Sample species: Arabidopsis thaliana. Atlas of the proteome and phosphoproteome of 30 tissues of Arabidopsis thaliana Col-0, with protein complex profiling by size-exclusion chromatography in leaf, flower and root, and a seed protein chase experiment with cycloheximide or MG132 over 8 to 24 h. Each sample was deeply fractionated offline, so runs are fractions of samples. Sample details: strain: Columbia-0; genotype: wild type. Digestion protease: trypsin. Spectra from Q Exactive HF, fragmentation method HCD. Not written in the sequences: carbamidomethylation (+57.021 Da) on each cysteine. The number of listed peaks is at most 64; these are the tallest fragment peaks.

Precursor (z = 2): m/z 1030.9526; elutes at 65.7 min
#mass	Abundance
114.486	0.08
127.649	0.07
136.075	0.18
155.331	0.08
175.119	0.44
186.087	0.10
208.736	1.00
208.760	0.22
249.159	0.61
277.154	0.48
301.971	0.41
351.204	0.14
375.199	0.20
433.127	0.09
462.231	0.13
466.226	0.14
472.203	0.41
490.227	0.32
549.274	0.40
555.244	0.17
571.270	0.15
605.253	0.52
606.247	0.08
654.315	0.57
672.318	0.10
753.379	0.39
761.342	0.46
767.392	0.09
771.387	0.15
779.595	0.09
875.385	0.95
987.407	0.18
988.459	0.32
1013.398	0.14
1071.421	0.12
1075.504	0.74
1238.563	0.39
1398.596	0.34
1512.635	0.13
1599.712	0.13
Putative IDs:
1. YLGQSNCYSINGVDDAER, 99%
PTMs: only the fixed ones
Chemical formula: C85H129N25O33S
Calculated monoisotopic mass: 2059.8905 Da
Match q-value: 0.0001
Neutral mass: 2059.891 Da
Order not shown by the fragments: Y1-L2, G3-Q4, S9-I10, G12-V13, A16-E17
Fragment ions:
875.385: y8
1075.504: y10
249.159: a2
605.253: y5
277.154: b2
761.342: y7
175.119: y1
1238.563: y11
1398.596: y12
490.227: y4
375.199: y3
136.075: Y immonium
1512.635: y13
462.231: b4
186.087: int. GQ